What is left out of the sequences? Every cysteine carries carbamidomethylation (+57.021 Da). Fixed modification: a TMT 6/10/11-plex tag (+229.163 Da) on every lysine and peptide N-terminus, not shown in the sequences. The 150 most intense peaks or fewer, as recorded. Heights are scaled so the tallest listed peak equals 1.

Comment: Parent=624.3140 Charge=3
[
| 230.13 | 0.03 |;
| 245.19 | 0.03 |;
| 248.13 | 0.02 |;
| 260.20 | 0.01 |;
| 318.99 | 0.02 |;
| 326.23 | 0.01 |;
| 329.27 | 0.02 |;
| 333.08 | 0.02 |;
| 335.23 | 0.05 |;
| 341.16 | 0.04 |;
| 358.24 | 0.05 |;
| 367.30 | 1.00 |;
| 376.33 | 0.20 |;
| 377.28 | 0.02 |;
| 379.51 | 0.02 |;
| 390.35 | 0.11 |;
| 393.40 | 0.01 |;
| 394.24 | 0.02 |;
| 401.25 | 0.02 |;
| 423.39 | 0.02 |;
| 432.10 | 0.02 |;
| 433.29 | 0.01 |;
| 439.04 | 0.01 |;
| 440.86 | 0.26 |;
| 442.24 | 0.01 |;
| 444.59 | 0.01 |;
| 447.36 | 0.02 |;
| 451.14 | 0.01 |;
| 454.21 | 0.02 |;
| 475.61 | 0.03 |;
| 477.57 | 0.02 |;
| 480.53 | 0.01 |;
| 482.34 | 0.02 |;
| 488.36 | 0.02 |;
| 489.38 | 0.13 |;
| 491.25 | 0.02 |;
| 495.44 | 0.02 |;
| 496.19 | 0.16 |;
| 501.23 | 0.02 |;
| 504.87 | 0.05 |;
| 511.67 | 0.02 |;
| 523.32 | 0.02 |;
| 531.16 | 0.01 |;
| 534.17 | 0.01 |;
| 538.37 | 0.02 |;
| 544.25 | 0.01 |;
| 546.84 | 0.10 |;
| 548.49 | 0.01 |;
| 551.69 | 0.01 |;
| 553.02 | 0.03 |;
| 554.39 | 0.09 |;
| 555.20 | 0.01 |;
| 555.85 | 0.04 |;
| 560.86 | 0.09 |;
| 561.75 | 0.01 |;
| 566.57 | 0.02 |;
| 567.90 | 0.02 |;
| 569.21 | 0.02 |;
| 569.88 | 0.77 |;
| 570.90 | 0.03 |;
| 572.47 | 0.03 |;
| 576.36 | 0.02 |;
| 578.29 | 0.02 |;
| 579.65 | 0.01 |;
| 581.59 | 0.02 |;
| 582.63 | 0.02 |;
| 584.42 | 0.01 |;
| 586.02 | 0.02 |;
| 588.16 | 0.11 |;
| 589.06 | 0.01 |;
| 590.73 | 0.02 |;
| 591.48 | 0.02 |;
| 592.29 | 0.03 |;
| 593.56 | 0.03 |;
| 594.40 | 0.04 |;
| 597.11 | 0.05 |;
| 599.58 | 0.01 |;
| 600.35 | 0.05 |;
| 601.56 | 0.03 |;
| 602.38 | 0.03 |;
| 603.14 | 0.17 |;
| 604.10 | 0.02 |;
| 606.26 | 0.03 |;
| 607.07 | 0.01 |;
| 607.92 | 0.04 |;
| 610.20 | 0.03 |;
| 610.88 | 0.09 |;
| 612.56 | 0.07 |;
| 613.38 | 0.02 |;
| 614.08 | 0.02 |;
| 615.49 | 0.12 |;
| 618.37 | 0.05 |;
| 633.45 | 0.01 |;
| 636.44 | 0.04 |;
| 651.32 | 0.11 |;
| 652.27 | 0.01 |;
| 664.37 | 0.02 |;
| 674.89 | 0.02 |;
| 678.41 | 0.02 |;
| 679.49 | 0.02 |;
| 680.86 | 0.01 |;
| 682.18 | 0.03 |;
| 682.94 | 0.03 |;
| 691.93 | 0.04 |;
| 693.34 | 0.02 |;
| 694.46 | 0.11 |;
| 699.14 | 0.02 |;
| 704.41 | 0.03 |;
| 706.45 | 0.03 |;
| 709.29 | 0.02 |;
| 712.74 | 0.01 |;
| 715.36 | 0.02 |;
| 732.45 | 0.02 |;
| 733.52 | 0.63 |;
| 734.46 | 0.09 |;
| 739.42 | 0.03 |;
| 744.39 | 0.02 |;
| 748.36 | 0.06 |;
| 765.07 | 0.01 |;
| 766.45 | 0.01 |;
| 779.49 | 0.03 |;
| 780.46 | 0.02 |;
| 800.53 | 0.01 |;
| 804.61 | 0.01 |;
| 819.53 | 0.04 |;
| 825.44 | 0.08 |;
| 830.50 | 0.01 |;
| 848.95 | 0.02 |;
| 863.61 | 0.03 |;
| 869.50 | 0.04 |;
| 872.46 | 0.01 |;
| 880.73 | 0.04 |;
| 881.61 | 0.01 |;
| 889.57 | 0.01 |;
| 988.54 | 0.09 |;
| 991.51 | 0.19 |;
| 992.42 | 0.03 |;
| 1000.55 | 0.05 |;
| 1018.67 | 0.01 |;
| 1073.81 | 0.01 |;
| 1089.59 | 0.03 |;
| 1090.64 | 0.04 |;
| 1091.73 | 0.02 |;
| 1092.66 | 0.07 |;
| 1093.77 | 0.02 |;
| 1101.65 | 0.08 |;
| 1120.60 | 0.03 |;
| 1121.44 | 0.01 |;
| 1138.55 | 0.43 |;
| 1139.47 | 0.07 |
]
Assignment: CTCPDQFPM(ox)IK (confident, 99%)
Formula: C75[13C]8H133N17[15N]2O23S3 | Theoretical neutral mass: 1869.9193 Da | Intensity explained: 54% | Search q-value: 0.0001 | Protein's organism: Homo sapiens | Residues whose order the peaks leave open: P4-D5
Fragment ions: y4 2+ = 367.30 | b7 2+ = 569.88 | y4 = 733.52 | b7 = 1138.55 | y5 2+ = 440.86 | y1 = 376.33 | b6 = 991.51 | b6 2+ = 496.19 | y2 = 489.38 | b3 = 651.32 | b1 = 390.35 | b7-H2O 2+ = 560.86 | y8 2+ = 610.88 | y4 13C = 734.46 | b7 13C = 1139.47 | y6 2+ = 504.87 | y3 = 636.44 | b6 13C = 992.42 | b2 = 491.25 | y1 13C = 377.28 | b3 13C = 652.27

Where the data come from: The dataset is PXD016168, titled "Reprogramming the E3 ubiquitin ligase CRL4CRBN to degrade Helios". In terms of species, the sample is from Homo sapiens. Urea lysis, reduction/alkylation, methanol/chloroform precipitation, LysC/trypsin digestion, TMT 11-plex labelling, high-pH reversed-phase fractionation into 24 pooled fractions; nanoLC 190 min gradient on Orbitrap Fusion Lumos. Sample conditions: run type: fraction series; strain: Jurkat; material: cells; health: T-cell acute lymphoblastic leukemia cell line; time: 4 hours; tmt channels: vehicle (DMSO) x3, ALV1 1 µM, ALV2 1 µM; fraction: 17. Cleaved with trypsin. Spectra were acquired by CID fragmentation; the instrument was Orbitrap Fusion Lumos. Fragments were measured at unit resolution, so match them within 0.5 m/z.